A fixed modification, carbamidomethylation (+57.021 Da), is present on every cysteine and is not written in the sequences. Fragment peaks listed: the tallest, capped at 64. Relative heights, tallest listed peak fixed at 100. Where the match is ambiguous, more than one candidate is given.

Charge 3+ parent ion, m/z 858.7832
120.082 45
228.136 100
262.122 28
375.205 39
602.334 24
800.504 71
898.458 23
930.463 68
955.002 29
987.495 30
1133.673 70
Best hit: VQFNIISGTSM[+15.9949]SCPHVSGLAALLR (90%)
Modified residues: oxidation on M11
Theoretical neutral mass: 2573.3094 Da
Explained intensity: 71%
Backbone bonds with an ion: 5 of 23
Annotated peaks: 120.08 (immonium F), 228.14 (b2+), 262.12 (int(FN)), 375.21 (b3+), 602.33 (b5+), 800.50 (y8+), 930.46 (y18++)

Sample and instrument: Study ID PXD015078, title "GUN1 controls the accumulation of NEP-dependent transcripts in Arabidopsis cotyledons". The sample originates from Arabidopsis thaliana. The sample was digested using trypsin. The data come from Q Exactive.